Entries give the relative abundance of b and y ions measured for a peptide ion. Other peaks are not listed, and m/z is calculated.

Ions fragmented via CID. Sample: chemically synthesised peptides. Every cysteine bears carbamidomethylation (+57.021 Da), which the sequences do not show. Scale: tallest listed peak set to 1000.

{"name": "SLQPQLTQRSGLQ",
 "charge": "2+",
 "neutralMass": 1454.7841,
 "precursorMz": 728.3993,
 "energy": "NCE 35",
 "mz": [260.160, 317.182, 329.182, 404.214, 526.796, 560.315, 564.312, 570.312, 598.823, 628.341, 655.365, 667.377, 684.883, 688.374, 768.425, 789.421, 896.484, 902.505, 1030.564, 1052.585, 1127.617, 1139.617, 1196.638, 1309.722],
 "intensity": [10, 10, 80, 40, 10, 130, 1000, 10, 40, 330, 220, 110, 60, 80, 40, 170, 60, 50, 10, 90, 660, 40, 30, 100],
 "label": ["y2", "y3", "b3", "y4", "b9++", "y5", "y10++", "b10++", "b11++", "y11++", "b12++", "b6", "y12++", "y6", "b7", "y7", "b8", "y8", "y9", "b9", "y10", "b10", "b11", "b12"]}

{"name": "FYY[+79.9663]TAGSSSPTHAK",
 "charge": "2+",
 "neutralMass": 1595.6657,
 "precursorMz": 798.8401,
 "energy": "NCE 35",
 "mz": [311.139, 355.209, 407.706, 436.217, 456.257, 471.736, 553.309, 554.169, 640.341, 643.774, 655.216, 690.269, 725.306, 726.253, 727.373, 783.275, 814.405, 870.307, 871.427, 942.464, 957.339, 1043.512, 1044.371, 1141.424, 1242.471, 1286.541, 1379.530, 1449.605, 1450.568],
 "intensity": [110, 80, 10, 10, 20, 30, 470, 820, 330, 450, 250, 80, 150, 360, 510, 330, 380, 80, 1000, 530, 60, 730, 320, 10, 30, 210, 130, 20, 100],
 "label": ["b2", "y3", "y8++", "y9++", "y4", "y10++", "y5", "b3", "y6", "y12++", "b4", "b12++", "y13++", "b5", "y7", "b6", "y8", "b7", "y9", "y10", "b8", "y11", "b9", "b10", "b11", "y12", "b12", "y13", "b13"]}

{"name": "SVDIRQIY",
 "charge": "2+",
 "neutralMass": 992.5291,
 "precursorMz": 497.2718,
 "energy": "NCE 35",
 "mz": [182.081, 187.108, 295.165, 302.135, 350.193, 404.222, 406.735, 415.219, 423.224, 453.756, 571.320, 579.325, 692.409, 699.378, 807.436, 812.462],
 "intensity": [440, 220, 60, 100, 40, 50, 330, 80, 30, 10, 50, 160, 90, 130, 840, 1000],
 "label": ["y1", "b2", "y2", "b3", "b6++", "y6++", "b7++", "b4", "y3", "y7++", "b5", "y4", "y5", "b6", "y6", "b7"]}

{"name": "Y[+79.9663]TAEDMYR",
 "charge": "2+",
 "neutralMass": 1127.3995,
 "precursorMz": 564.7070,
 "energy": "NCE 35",
 "mz": [175.119, 338.182, 345.085, 357.150, 392.668, 416.122, 443.192, 469.223, 545.164, 584.250, 660.191, 713.292, 784.329, 791.232, 885.377, 954.295],
 "intensity": [70, 280, 300, 10, 30, 120, 30, 190, 300, 560, 110, 490, 1000, 160, 60, 160],
 "label": ["y1", "y2", "b2", "y5++", "y6++", "b3", "y7++", "y3", "b4", "y4", "b5", "y5", "y6", "b6", "y7", "b7"]}

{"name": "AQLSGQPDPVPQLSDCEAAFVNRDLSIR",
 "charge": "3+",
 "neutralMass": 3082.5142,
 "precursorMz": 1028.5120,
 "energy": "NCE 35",
 "mz": [488.319, 585.299, 775.891, 797.379, 833.404, 876.920, 993.500, 1046.018, 1144.079, 1201.592, 1250.118, 1342.658, 1386.174, 1442.717],
 "intensity": [10, 50, 10, 10, 20, 30, 30, 220, 360, 30, 1000, 80, 80, 30],
 "label": ["y4", "b6", "y13++", "b8", "y14++", "y15++", "b10", "y18++", "y20++", "y21++", "y22++", "y24++", "y25++", "y26++"]}

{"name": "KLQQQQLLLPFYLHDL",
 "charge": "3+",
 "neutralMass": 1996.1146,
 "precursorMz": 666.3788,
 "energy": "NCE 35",
 "mz": [242.186, 370.245, 384.188, 434.256, 452.732, 490.798, 497.272, 498.303, 509.274, 547.340, 565.816, 595.866, 626.362, 660.335, 750.932, 754.421, 807.404, 867.505, 876.004, 878.475, 904.456, 933.517, 935.017, 980.589, 1017.540, 1093.673, 1130.625],
 "intensity": [30, 30, 40, 40, 410, 210, 30, 40, 160, 760, 20, 20, 30, 10, 60, 20, 90, 40, 90, 20, 1000, 80, 50, 120, 100, 190, 30],
 "label": ["b2", "b3", "y3", "b7++", "y7++", "b8++", "y4", "b4", "y8++", "b9++", "y9++", "b10++", "b5", "y5", "b12++", "b6", "y6", "b7", "b14++", "y14++", "y7", "b15++", "y15++", "b8", "y8", "b9", "y9"]}

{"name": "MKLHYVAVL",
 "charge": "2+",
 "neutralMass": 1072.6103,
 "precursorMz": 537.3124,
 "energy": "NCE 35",
 "mz": [231.170, 386.712, 422.231, 471.792, 510.286, 564.339, 673.349, 701.398, 772.417, 814.482, 843.455, 942.577],
 "intensity": [30, 20, 60, 1000, 50, 10, 20, 10, 60, 20, 80, 60],
 "label": ["y2", "b6++", "b7++", "y8++", "b4", "y5", "b5", "y6", "b6", "y7", "b7", "y8"]}